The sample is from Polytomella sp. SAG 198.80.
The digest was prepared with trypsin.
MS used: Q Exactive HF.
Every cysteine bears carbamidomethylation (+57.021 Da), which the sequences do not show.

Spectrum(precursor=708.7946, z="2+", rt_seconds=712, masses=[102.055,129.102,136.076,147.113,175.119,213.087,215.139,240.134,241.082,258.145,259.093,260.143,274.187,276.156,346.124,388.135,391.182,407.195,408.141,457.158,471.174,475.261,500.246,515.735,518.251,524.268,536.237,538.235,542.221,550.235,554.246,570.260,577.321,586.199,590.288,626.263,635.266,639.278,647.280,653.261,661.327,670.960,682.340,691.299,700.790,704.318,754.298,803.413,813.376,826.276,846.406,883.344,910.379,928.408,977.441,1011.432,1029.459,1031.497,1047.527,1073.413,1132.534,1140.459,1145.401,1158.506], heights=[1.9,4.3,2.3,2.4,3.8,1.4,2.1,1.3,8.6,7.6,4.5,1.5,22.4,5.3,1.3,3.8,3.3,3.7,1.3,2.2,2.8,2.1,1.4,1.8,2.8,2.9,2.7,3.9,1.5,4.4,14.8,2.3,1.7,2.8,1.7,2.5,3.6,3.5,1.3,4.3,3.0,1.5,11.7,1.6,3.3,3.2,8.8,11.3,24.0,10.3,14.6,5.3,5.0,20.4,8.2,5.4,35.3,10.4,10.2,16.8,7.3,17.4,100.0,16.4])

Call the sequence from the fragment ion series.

The precursor sits at m/z 708.7946 with charge 2+, so the neutral mass is 1415.575 Da.

The y ladder begins at 19.018 (water plus a proton) and is read from the C-terminus:
y1 147.113: +128.095 = K
y2 276.156: +129.043 = E
y3 391.182: +115.026 = D
y4 554.246: +163.064 = Y
y5 682.340: +128.094 = K
y6 813.376: +131.036 = M
y7 928.408: +115.032 = D
y8 1029.459: +101.051 = T
y9 1158.506: +129.047 = E
The whole peptide (MH+) lies 258.08 above the last y ion, matching a mass that would fit E + E

b fragments, read from the N-terminus, starting with one proton (1.007):
b2 259.093: +258.086 = a mass that would fit E + E
b3 388.135: +129.042 = E

Combined: (258.086 Da)ETDMKYDEK. These steps give only the mass of each gap.

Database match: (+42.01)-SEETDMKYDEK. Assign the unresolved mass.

258.086 Da is (+42.01)-SE, whose residues add up to 258.085.
Its calculated mass is 1415.576 Da, and the precursor gives 1415.575.

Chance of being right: 0.99
Annotated peaks: 147.11 [y1] | 276.16 [y2] | 391.18 [y3] | 554.25 [y4] | 682.34 [y5] | 813.38 [y6] | 407.20 [y6(2+)] | 928.41 [y7] | 1029.46 [y8] | 1158.51 [y9] | 259.09 [b2] | 388.14 [b3] | 129.10 [y1-H2O] | 258.15 [y2-H2O] | 536.24 [y4-H2O] | 635.27 [y10-H2O(2+)] | 241.08 [b2-H2O] | 471.17 [b4-H2O] | 586.20 [b5-H2O] | 102.06 [a1] | 346.12 [int ETD] | 408.14 [int YDE] | 538.24 [int DMKY] | 136.08 [Imm-Y]